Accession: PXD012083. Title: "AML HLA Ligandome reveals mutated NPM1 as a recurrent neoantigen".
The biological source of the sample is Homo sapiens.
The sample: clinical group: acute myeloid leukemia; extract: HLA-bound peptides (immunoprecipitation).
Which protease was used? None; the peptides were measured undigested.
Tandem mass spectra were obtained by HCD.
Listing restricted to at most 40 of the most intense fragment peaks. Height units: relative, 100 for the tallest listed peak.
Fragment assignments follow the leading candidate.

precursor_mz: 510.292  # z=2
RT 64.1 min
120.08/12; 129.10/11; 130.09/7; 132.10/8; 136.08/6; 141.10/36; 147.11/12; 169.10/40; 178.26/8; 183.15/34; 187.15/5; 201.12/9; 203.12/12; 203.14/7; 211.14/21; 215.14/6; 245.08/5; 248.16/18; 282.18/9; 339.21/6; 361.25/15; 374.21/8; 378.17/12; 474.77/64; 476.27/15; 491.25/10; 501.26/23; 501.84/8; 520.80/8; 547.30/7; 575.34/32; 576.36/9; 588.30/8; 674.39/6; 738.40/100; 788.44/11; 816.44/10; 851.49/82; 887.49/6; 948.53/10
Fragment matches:
* 147.11 = y1+ +K
* 248.16 = y2+ +T
* 361.25 = y3+ +I
* 476.27 = y4+ +D
* 575.34 = y5+ +V
* 738.40 = y6+ +Y
* 851.49 = y7+ +L
* 948.53 = y8+ +P
* 474.77 = y8++
* 169.10 = b2+ +AP
* 282.18 = b3+ +L
* 129.10 = y1-H2O+
* 130.09 = y1-NH3+
* 141.10 = a2+
* 183.15 = int PL-CO
* 187.15 = int IT-CO
* 211.14 = int PL
* 215.14 = int IT
* 374.21 = int PLY
* 378.17 = int YVD
* 491.25 = int LYVD
* 588.30 = int PLYVD
* 136.08 = imm(Y)
Leading candidate: APLYVDITK (confidence 0.99)
Modified residues: none; Matched intensity: 79%; Backbone bonds with an ion: 8 of 8; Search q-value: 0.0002; Protein: DNA-directed RNA polymerase II subunit RPB2 (POLR2B, P30876); Protein positions: 122-130; Organism: Homo sapiens; Precursor neutral mass: 1018.569 Da; Order taken from the database: none